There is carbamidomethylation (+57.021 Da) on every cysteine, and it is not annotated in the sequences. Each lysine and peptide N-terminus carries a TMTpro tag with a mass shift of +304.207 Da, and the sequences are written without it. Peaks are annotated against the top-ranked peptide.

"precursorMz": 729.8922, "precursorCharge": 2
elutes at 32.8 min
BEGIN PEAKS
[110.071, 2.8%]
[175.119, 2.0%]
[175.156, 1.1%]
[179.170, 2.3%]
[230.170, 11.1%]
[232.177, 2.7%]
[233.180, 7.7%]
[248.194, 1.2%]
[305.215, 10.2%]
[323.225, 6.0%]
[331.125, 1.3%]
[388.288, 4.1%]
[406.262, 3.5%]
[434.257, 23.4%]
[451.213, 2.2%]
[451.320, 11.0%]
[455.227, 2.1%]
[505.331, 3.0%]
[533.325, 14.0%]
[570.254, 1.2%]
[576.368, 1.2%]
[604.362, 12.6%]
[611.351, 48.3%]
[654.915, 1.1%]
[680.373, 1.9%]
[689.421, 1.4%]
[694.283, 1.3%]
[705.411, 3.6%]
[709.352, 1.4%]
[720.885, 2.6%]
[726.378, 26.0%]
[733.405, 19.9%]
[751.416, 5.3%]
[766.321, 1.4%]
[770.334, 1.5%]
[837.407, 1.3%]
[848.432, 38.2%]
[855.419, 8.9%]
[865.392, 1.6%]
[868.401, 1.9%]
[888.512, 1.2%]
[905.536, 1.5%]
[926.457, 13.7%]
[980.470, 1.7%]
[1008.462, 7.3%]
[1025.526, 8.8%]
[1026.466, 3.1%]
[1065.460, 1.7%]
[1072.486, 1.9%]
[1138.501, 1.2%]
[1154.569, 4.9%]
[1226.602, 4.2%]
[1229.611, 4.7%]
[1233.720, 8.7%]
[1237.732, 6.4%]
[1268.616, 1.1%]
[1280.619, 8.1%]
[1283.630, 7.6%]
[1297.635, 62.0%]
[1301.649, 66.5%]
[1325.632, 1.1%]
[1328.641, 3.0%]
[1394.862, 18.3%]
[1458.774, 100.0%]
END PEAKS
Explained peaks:
1458.774 → precursor+
611.351 → y2+
848.432 → b5+
726.378 → y3+
434.257 → b1+
733.405 → b4+
533.325 → b2+
926.457 → y5+
604.362 → b3+
451.320 → y1+
305.215 → whole tag
855.419 → y4+
1025.526 → y6+
1008.462 → b6+
705.411 → a4+
406.262 → a1+
505.331 → a2+
720.885 → precursor-H2O++
980.470 → a6+
709.352 → y3-NH3+
837.407 → y4-H2O+
576.368 → a3+
Assignment: EVAEN[+0.9840]CK (prob. 0.99)
Molecular formula: C49[13C]14H105N11[15N]4O21S; Calculated monoisotopic mass: 1457.7681 Da; Share of listed intensity explained: 57%; Protein: Isocitrate dehydrogenase [NAD] subunit alpha, mitochondrial (Idh3a, Q99NA5); Taxon: Rattus norvegicus; Observed mass: 1457.770 Da

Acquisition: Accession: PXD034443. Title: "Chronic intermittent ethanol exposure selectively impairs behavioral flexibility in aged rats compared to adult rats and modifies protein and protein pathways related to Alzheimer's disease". Derived from Rattus norvegicus. Experimental condition: material: hippocampus; time: aged (70 weeks old at start); tmt mix: ethanol gavage and water gavage rats; fraction: 13. Proteins were subjected to digestion with trypsin. Acquisition was done on Q Exactive HF.